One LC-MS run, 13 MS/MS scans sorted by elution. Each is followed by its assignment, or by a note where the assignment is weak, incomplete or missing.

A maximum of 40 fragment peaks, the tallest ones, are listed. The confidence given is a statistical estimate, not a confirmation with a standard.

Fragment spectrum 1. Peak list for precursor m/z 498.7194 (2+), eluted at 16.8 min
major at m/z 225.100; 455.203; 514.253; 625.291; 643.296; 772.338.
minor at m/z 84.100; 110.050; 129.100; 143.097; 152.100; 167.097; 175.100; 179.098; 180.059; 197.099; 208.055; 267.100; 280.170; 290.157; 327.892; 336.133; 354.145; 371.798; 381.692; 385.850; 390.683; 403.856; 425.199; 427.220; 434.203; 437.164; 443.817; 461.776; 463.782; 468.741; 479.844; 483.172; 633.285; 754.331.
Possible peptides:
1. SHEESHK(me)E	likely, 80%
2. SHEESHKE(me)	unlikely, 5%
The doubt is over which residue is modified.
Fragment assignments (first sequence):
427.220	y3 +HK(me)E
514.253	y4 +S
643.296	y5 +E
772.338	y6 +E
455.203	y7^2+ +H
225.100	b2 +SH
354.145	b3 +E
483.172	b4 +E
425.199	b7^2+ +SHK(me)
625.291	y5-H2O
754.331	y6-H2O
336.133	b3-H2O
197.099	a2

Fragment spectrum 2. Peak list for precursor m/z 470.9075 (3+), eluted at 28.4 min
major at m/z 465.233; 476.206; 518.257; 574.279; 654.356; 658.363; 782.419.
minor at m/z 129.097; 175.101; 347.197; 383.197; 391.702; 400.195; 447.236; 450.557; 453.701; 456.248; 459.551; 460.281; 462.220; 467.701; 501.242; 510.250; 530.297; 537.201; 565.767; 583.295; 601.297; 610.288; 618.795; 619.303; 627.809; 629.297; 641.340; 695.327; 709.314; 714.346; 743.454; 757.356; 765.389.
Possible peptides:
1. RENTQQH(cam)ITAR	probable, 90%
Mods: carbamidomethylation on H7
Explained intensity: 54%
Fragment assignments:
347.197	y3 +TAR
460.281	y4 +I
654.356	y5 +H(cam)
782.419	y6 +Q
627.809	y10^2+
400.195	b3 +REN
501.242	b4 +T
629.297	b5 +Q
757.356	b6 +Q
583.295	b9^2+ +H(cam)IT
618.795	b10^2+ +A
765.389	y6-NH3
383.197	y6-NH3^2+
447.236	y7-NH3^2+
619.303	y10-NH3^2+
467.701	b7-NH3^2+
574.279	b9-H2O^2+
610.288	b10-NH3^2+
465.233	p-NH3^3+

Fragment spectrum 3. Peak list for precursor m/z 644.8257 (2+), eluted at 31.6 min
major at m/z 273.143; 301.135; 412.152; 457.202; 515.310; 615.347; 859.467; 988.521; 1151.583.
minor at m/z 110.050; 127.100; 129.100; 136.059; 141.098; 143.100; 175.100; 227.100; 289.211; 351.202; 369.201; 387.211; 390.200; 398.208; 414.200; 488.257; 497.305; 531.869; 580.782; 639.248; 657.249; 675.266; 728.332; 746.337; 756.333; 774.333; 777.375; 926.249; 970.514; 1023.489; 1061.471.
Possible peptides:
1. HYEGSTVPEK(me)K	unlikely, 35%
Fragment assignments:
515.310	y4
988.521	y9
1151.583	y10 +Y
675.266	b6
774.333	b7 +V
129.100	y1-H2O
497.305	y4-H2O
970.514	y9-H2O
746.337	a7
227.100	internal PE

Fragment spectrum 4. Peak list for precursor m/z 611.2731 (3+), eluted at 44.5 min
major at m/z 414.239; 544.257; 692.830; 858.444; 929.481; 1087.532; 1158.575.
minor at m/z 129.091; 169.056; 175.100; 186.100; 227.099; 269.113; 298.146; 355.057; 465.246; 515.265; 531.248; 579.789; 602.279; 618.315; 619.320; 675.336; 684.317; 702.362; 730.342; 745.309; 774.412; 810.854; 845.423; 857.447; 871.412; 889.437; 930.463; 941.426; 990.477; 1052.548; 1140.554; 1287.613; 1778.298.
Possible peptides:
1. EGTC(cam)PEAPTDEC(cam)K(me)PVK	likely, 70%
2. EGTC(cam)PEAPTDE(me)C(cam)KPVK	unlikely, 10%
3. EGTC(cam)PEAPTDEC(cam)KPVK(me)	unlikely, 5%
The doubt is over which residue is modified.
Fragment assignments (first sequence):
774.412	y6
889.437	y7 +D
990.477	y8 +T
1087.532	y9 +P
1158.575	y10 +A
579.789	y10^2+
1287.613	y11 +E
692.830	y12^2+ +P
871.412	y7-H2O
1140.554	y10-H2O
684.317	y12-NH3^2+
169.056	b2-H2O
745.309	internal PTDEC(cam)K(me)

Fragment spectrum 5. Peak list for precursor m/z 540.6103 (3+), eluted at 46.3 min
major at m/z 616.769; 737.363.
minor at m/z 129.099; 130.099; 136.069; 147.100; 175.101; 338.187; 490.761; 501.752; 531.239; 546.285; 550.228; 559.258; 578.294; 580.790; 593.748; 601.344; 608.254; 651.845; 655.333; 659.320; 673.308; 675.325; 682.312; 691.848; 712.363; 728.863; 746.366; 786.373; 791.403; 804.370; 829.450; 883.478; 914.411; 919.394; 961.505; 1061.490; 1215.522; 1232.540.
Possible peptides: no peptide assigned

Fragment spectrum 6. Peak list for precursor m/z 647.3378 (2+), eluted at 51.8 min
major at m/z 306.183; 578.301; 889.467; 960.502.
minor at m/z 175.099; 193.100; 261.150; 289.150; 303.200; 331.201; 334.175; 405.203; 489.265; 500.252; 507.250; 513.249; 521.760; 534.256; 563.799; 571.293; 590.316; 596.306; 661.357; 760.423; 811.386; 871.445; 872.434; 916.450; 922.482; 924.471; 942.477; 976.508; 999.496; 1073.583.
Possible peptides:
1. (cam)-YLAEVATGEKR	probable, 85%
Mods: carbamidomethylation on the N-terminus
Explained intensity: 61%
Fragment assignments:
590.316	y5
661.357	y6 +A
760.423	y7 +V
889.467	y8 +E
960.502	y9 +A
1073.583	y10 +L
334.175	b2 +(cam)-YL
534.256	b4 +AE
872.434	y8-NH3
306.183	a2

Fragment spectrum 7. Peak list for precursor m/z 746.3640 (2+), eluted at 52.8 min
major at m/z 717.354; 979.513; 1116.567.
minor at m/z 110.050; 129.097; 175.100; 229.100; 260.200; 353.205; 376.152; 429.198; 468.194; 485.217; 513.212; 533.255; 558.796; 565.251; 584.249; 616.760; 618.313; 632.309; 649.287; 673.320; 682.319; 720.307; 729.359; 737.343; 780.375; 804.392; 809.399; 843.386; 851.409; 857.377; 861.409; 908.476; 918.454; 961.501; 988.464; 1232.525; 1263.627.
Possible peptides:
1. (cam)-GNFHAVYRDDLK	likely, 65%
Fragment assignments:
260.200	y2 +LK
809.399	y6
908.476	y7 +V
979.513	y8 +A
1116.567	y9 +H
558.796	y9^2+
1263.627	y10 +F
632.309	y10^2+
376.152	b3 +(cam)-GNF
513.212	b4 +H
584.249	b5 +A
1232.525	b10
616.760	b10^2+
673.320	b11^2+ +L
961.501	y8-H2O

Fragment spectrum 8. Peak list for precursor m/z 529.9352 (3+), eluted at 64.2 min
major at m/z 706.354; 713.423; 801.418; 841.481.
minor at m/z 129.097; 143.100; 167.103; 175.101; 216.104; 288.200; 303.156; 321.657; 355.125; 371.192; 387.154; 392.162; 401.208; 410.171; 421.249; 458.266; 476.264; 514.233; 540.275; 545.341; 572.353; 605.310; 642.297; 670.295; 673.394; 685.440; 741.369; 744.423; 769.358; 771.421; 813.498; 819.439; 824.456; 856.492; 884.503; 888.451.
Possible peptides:
1. (cam)-SQHPYVLTEDTLK	possible, 40%
2. SQH(cam)PYVLTEDTLK	unlikely, 35%
The doubt is over which residue is modified.
Fragment assignments (first sequence):
476.264	y4
605.310	y5 +E
303.156	y5^2+
706.354	y6 +T
819.439	y7 +L
410.171	b3 +(cam)-SQH
670.295	b5 +PY
769.358	b6 +V
458.266	y4-H2O
801.418	y7-H2O
392.162	b3-H2O
642.297	a5

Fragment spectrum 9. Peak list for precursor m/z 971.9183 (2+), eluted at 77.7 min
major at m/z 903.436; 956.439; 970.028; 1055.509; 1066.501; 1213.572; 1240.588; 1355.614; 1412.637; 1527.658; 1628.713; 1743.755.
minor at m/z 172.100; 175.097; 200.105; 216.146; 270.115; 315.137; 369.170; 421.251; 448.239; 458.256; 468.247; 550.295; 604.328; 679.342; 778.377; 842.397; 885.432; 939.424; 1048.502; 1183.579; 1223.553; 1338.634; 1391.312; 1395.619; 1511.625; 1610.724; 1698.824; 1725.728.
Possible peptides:
1. (cam)-AADTDGDGQVNYEEFVR	likely, 65%
Fragment assignments:
421.251	y3 +FVR
550.295	y4 +E
679.342	y5 +E
842.397	y6 +Y
956.439	y7 +N
1055.509	y8 +V
1183.579	y9 +Q
1240.588	y10 +G
1355.614	y11 +D
1412.637	y12 +G
1527.658	y13 +D
1628.713	y14 +T
1743.755	y15 +D
200.105	b2 +(cam)-AA
939.424	y7-NH3
1223.553	y10-NH3
1395.619	y12-NH3
1725.728	y15-H2O

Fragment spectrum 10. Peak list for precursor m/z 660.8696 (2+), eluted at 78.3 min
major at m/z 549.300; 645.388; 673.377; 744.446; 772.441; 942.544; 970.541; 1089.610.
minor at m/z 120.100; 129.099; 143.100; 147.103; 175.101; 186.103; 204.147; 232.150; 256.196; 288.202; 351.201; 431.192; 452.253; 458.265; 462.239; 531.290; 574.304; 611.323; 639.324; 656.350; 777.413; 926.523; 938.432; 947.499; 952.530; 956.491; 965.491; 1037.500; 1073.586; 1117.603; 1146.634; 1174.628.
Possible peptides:
1. (cam)-RFVNVVPTFGK	unlikely, 35%
Fragment assignments:
351.201	y3 +FGK
452.253	y4 +T
549.300	y5 +P
574.304	b4
673.377	b5 +V
772.441	b6 +V
970.541	b8 +PT
1117.603	b9 +F
1174.628	b10 +G
531.290	y5-H2O
942.544	y9-H2O
1089.610	y10-H2O
656.350	b5-NH3
952.530	b8-H2O
744.446	a6
1146.634	a10

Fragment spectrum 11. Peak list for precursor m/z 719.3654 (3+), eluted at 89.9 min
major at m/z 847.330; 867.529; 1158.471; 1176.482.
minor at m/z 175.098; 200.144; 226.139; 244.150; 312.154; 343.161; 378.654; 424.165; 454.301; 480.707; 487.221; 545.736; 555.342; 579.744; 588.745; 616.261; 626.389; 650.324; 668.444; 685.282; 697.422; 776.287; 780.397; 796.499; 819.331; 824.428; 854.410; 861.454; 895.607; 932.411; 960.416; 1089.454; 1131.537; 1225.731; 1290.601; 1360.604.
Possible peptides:
1. (cam)-RGTDEC(cam)AIESIAVAATPIPK	possible, 50%
2. RGTD(cam)EC(cam)AIESIAVAATPIPK	unlikely, 10%
The doubt is over which residue is modified.
Fragment assignments (first sequence):
454.301	y4
555.342	y5 +T
626.389	y6 +A
697.422	y7 +A
796.499	y8 +V
867.529	y9 +A
487.221	b4
616.261	b5 +E
776.287	b6 +C(cam)
847.330	b7 +A
424.165	b7^2+
960.416	b8 +I
480.707	b8^2+
1089.454	b9 +E
1176.482	b10 +S
588.745	b10^2+
1360.604	b12 +IA
1158.471	b10-H2O
579.744	b10-H2O^2+
819.331	a7
932.411	a8

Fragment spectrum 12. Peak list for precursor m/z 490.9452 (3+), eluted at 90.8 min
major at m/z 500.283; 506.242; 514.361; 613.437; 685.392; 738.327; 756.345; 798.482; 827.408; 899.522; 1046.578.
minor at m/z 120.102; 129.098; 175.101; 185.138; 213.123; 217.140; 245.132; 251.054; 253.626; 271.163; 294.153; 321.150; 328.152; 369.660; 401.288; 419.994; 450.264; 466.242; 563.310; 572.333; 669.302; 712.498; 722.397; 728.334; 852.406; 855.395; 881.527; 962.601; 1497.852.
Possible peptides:
1. VLDPFTIK(cam)PLDR	possible, 40%
Fragment assignments:
500.283	y4
685.392	y5 +K(cam)
798.482	y6 +I
899.522	y7 +T
450.264	y7^2+
1046.578	y8 +F
572.333	y9^2+ +P
881.527	y7-H2O

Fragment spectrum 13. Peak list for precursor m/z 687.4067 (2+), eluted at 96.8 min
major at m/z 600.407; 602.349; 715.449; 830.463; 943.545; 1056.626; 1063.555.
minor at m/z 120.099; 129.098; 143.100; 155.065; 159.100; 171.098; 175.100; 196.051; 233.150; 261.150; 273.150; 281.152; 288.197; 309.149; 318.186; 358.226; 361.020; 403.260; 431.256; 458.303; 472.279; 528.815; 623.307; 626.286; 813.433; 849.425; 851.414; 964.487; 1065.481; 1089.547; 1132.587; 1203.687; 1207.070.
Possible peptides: no peptide assigned

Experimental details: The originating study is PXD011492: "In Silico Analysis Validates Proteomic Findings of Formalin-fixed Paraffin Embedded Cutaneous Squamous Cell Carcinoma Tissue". The origin of the sample is Homo sapiens. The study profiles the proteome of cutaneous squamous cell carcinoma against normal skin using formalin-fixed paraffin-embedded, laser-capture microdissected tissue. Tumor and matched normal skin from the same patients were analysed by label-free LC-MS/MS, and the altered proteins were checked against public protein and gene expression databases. The sample: material: skin tissue, formalin-fixed paraffin-embedded, laser-capture microdissected; clinical group: cutaneous squamous cell carcinoma tumor. Proteins were proteolysed with trypsin. Acquisition instrument: LTQ Orbitrap.